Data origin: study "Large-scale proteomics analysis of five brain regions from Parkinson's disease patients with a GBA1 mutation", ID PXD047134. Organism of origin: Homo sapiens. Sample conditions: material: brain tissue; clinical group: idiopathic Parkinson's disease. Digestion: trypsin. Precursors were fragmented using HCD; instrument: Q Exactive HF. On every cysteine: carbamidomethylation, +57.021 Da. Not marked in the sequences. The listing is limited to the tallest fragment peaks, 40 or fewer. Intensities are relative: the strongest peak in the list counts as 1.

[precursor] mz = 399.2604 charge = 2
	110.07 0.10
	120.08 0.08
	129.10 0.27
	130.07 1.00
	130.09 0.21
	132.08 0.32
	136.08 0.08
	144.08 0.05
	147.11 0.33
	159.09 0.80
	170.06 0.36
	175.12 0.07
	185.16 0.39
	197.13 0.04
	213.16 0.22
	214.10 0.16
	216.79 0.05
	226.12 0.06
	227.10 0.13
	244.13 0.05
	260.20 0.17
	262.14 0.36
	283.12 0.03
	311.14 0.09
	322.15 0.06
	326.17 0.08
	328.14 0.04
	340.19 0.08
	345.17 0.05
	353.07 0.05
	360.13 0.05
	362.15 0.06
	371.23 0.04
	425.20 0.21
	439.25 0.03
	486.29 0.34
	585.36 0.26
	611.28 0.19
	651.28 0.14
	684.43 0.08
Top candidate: IVVPEIK
How sure: almost certain
Mods: none | Elemental formula: C38H68N8O10 | Theoretical neutral mass: 796.5058 Da | Precursor mass error: +0.5 ppm | Matched intensity: 35% | Bond coverage: 5 of 6 | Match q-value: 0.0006 | Protein: Calcium/calmodulin-dependent protein kinase kinase 2 (CAMKK2, Q96RR4) | Position in protein: 435-441 | Taxon: Homo sapiens
Fragment matches:
129.10 → y1-H2O+
130.09 → y1-NH3+
147.11 → y1+
185.16 → a2+
213.16 → b2+
260.20 → y2+
326.17 → internal VPE
340.19 → internal PEI
371.23 → y3-H2O+
439.25 → internal VPEI
486.29 → y4+
585.36 → y5+
684.43 → y6+